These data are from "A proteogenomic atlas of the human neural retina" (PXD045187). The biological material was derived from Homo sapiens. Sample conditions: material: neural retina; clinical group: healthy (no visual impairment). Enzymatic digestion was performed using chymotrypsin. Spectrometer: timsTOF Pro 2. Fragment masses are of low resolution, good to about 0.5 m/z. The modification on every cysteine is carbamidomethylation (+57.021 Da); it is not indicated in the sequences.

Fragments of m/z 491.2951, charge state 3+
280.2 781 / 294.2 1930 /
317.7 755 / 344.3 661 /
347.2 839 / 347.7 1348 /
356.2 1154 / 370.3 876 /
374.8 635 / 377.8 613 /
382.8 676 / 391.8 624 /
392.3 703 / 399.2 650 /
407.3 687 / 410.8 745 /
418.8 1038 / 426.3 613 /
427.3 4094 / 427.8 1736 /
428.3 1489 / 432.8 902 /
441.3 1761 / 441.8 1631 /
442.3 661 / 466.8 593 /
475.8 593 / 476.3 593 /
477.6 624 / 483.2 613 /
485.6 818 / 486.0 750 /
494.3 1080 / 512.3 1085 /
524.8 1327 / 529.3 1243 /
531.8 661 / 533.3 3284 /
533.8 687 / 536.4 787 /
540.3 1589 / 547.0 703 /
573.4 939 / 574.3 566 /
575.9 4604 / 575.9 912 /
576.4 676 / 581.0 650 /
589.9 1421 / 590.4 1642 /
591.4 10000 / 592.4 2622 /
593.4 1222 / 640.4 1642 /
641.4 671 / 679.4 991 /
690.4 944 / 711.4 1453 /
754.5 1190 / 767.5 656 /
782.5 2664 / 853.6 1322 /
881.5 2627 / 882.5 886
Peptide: NQRIKAAVPSIKF
How sure: 0.99
Mods: none | Intensity explained: 49% | Cleavages seen: 10 of 12 | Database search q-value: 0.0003 | Protein: Phosphoglycerate kinase 1 (PGK1, P00558) | Position in protein: 37-49
Peak assignments: y5 at 591.4 | b10^2+ at 533.3 | b7 at 782.5 | b8 at 881.5 | y5 isotope at 592.4 | y2 at 294.2 | b8^2+ at 441.3 | b5 at 640.4 | b6 at 711.4 | b11^2+ at 589.9 | b6^2+ at 356.2 | b4 at 512.3 | y4 at 494.3 | y12^2+ at 679.4 | y6 at 690.4 | y5-H2O at 573.4 | b8 isotope at 882.5 | b6-H2O^2+ at 347.2 | prec-H2O^3+ at 485.6 | y3 at 407.3 | b5 isotope at 641.4 | b3 at 399.2 | b7^2+ at 391.8 | y4-H2O at 476.3